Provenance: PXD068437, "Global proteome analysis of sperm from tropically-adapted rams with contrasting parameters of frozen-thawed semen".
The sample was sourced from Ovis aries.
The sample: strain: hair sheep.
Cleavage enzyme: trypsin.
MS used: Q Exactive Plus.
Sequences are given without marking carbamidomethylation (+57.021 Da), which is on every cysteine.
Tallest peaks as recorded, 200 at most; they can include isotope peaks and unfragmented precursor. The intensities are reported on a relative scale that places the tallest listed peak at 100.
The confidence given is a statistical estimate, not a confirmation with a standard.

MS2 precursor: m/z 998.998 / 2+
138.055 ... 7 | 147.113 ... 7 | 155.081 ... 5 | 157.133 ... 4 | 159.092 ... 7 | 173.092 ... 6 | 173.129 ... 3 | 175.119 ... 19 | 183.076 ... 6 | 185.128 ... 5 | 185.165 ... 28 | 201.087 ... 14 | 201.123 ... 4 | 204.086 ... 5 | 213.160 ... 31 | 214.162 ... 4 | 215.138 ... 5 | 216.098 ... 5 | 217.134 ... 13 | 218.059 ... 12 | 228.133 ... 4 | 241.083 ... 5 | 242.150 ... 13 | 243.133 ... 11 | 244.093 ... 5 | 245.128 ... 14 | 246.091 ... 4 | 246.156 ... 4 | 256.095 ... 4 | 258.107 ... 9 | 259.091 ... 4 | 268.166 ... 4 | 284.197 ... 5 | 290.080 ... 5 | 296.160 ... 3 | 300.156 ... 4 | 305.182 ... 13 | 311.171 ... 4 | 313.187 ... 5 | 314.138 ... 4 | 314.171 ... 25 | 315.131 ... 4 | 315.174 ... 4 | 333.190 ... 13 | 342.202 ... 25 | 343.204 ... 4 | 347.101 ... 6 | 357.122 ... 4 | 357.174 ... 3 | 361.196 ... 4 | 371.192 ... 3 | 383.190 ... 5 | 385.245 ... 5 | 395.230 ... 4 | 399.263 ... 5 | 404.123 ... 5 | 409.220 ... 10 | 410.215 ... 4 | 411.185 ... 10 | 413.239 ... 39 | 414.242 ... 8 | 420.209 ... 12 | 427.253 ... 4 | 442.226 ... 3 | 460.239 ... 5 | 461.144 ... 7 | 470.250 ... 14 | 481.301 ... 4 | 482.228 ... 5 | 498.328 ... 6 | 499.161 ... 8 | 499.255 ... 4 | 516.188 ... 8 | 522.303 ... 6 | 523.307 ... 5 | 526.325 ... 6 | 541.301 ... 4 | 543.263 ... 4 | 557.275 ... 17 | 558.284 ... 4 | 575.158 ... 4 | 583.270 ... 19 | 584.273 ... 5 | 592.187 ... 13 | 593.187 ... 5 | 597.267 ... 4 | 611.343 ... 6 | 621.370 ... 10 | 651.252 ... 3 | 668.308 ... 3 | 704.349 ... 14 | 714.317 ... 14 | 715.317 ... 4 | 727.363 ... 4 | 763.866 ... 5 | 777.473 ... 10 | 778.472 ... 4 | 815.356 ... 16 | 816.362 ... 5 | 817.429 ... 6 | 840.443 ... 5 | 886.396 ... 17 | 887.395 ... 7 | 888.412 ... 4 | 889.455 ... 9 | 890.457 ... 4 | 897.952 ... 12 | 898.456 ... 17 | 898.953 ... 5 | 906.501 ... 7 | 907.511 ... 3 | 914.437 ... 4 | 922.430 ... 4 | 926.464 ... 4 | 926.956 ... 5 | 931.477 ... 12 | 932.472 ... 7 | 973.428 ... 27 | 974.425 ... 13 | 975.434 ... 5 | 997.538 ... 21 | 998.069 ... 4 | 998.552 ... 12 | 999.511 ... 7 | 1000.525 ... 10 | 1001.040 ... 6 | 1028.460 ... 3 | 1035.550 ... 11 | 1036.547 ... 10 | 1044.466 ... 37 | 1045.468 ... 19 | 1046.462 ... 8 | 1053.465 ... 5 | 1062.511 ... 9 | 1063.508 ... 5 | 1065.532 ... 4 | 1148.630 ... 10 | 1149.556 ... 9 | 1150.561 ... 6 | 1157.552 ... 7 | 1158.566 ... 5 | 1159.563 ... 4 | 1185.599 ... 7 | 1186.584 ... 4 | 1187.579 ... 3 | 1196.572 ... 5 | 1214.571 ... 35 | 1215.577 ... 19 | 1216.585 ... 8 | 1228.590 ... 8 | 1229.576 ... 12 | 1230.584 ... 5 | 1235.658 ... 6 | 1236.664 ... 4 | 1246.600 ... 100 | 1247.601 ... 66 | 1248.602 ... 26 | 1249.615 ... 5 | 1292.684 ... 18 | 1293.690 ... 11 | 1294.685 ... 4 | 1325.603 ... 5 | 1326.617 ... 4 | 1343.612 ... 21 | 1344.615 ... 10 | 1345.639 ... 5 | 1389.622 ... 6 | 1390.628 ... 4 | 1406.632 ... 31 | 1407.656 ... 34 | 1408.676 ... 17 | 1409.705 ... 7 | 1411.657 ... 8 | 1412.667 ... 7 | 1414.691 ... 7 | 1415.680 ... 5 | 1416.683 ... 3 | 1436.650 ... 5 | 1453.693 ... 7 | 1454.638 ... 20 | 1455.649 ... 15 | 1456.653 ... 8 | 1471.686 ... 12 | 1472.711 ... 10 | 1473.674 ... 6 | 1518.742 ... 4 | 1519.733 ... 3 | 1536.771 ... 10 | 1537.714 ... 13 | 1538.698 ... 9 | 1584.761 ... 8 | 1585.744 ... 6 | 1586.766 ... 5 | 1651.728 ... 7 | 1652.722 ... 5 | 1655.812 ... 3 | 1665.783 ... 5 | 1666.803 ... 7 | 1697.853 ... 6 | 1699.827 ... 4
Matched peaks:
| m/z | ion |
|---|---|
| 147.113 | y_1 |
| 305.182 | y_3 |
| 420.209 | y_4 |
| 583.270 | y_5 |
| 714.317 | y_6 |
| 815.356 | y_7 |
| 886.396 | y_8 |
| 973.428 | y_9 |
| 1044.466 | y_10 |
| 1157.552 | y_11 |
| 1214.571 | y_12 |
| 1343.612 | y_13 |
| 1584.761 | y_15 |
| 213.160 | b_2 |
| 342.202 | b_3 |
| 413.239 | b_4 |
| 526.325 | b_5 |
| 840.443 | b_8 |
| 201.123 | y_2-NH3 |
| 1325.603 | y_13-H2O |
| 1454.638 | y_14-NH3 |
| 395.230 | b_4-H2O |
| 185.165 | a_2 |
| 385.245 | a_4 |
| 498.328 | a_5 |
| 242.150 | int GIA |
| 296.160 | int LEA-H2O |
| 300.156 | int EGI |
| 313.187 | int AIQ |
| 314.171 | int LEA |
| 315.131 | int QEG |
| 371.192 | int IQE |
| 427.253 | int LEAI |
| 442.226 | int EAIQ |
| 214.162 | b_2 iso1 |
| 315.174 | int LEA iso1 |
| 343.204 | b_3 iso1 |
| 414.242 | b_4 iso1 |
| 584.273 | y_5 iso1 |
| 715.317 | y_6 iso1 |
| 816.362 | y_7 iso1 |
| 887.395 | y_8 iso1 |
| 974.425 | y_9 iso1 |
| 975.434 | y_9 iso2 |
| 1045.468 | y_10 iso1 |
| 1046.462 | y_10 iso2 |
| 1215.577 | y_12 iso1 |
| 1216.585 | y_12 iso2 |
| 1326.617 | y_13-H2O iso1 |
| 1344.615 | y_13 iso1 |
| 1455.649 | y_14-NH3 iso1 |
| 1456.653 | y_14-NH3 iso2 |
Proposed peptide: VLEAIQEGIASATMYDSAK
Match confidence: confident, 99%
Next best: nothing close
Modifications: none
Elemental formula: C86H141N21O31S
Theoretical neutral mass: 1995.9823 Da
Matched intensity: 34%
Cleavages seen: 16 of 18
Measured neutral mass: 1995.981 Da
Order not shown by the fragments: V1-L2, S17-A18
Probably co-isolated: LSQEEDGSLEEGVVIYAR [z=2] - y_1 175.119, y_2 246.156, y_3 409.220, y_4 522.303, y_5 621.370, y_8 906.501, y_9 1035.550, y_10 1148.630, y_11 1235.658, y_12 1292.684